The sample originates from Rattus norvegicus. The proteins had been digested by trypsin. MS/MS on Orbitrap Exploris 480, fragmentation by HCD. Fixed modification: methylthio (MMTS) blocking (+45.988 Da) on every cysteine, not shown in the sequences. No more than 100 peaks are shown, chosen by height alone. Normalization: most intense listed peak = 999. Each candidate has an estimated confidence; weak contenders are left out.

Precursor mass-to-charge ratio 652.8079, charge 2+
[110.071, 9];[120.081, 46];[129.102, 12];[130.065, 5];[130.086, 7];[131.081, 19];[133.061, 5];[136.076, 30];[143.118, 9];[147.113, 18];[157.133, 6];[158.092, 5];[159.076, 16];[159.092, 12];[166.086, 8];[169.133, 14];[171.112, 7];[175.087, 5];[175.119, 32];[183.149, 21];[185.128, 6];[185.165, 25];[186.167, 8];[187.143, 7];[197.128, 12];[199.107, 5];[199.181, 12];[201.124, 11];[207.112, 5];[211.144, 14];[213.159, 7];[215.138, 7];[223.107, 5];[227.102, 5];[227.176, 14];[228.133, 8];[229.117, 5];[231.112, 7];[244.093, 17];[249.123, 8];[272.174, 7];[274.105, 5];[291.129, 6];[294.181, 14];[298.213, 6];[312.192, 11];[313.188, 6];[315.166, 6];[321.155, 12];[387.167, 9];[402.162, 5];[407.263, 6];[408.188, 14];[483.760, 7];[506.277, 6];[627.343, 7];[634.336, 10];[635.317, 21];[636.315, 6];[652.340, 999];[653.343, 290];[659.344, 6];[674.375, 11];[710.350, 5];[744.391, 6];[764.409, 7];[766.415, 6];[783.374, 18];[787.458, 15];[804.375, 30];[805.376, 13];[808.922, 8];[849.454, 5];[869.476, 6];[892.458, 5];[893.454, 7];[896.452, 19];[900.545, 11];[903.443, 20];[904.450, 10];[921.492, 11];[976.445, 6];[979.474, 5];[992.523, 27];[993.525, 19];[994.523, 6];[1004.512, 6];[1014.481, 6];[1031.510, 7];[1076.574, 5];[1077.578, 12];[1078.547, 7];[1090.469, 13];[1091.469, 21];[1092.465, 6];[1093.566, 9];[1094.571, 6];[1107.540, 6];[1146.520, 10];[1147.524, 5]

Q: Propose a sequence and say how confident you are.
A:
1. SADQVCTFLFK, secure

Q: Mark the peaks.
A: 120.081 (imm(F)); 804.375 (y6+); 903.443 (y7+); 131.081 (a2+); 147.113 (y1+); 159.076 (b2+); 294.181 (y2+); 805.376 (y6+ M+1); 129.102 (y1-H2O+); 904.450 (y7+ M+1); 1146.520 (y9+); 1031.510 (y8+); 130.086 (y1-NH3+); 1014.481 (y8-NH3+); 407.263 (y3+); 402.162 (b4+); 274.105 (b3+); 1147.524 (y9+ M+1)

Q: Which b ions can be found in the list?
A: b2, b3 and b4.